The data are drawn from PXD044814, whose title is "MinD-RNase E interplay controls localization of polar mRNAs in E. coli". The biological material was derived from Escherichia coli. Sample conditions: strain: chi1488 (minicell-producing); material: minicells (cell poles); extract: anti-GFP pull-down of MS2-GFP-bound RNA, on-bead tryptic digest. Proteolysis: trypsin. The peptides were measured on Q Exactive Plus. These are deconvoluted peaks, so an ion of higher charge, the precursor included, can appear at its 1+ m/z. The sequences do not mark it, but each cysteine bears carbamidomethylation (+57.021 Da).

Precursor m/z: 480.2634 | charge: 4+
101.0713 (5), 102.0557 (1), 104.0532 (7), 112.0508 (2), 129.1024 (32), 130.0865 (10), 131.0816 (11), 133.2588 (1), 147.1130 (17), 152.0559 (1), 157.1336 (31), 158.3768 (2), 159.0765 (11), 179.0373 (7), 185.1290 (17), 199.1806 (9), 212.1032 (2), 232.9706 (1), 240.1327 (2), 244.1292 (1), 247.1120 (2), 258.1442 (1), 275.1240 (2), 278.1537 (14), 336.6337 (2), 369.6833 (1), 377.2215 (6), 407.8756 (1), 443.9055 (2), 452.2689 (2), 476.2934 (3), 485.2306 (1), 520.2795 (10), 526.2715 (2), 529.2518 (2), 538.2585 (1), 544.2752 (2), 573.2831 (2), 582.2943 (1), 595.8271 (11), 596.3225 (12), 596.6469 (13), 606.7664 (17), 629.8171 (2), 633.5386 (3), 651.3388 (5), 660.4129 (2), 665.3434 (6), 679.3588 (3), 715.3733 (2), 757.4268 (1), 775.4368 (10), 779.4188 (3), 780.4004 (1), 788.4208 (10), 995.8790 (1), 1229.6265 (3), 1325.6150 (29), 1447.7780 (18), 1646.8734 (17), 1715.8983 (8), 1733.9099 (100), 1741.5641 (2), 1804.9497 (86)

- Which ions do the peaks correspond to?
  147.1130  y1 +K
278.1537  y2 +M
377.2215  y3 +V
476.2934  y4 +V
660.4129  y6 +AL
775.4368  y7 +D
452.2689  y8++ +K
595.8271  y11++ +TGE
1447.7780  y13 +KE
788.4208  y14++ +Q
1646.8734  y15 +A
1733.9099  y16 +S
1804.9497  y17 +A
185.1290  b2 +LA
629.8171  b12++
665.3434  b13++ +A
129.1024  y1-H2O
130.0865  y1-NH3
757.4268  y7-H2O
651.3388  y12-H2O++
779.4188  y14-H2O++
1715.8983  y16-H2O
157.1336  a2
131.0816  int(AS-CO)
159.0765  int(AS)
240.1327  int(KE-H2O)
244.1292  int(KD)
258.1442  int(KE)
101.0713  Imm-Q
102.0557  Imm-E
104.0532  Imm-M

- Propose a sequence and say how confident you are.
  1. LASAQKETGEKDALVVMK: very high, 99%

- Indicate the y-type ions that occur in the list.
  y1, y2, y3, y4, y6, y7, y8, y11, y13, y14, y15, y16 and y17.

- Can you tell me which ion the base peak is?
  You are looking at y16 at m/z 1733.9099, which corresponds to the last 16 residues (SAQKETGEKDALVVMK), charge 1+.

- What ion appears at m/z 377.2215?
  The signal at m/z 377.2215 corresponds to y3, namely the last 3 residues (VMK), charge 1+.

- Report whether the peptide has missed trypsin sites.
  2 in total, after K6 and K11.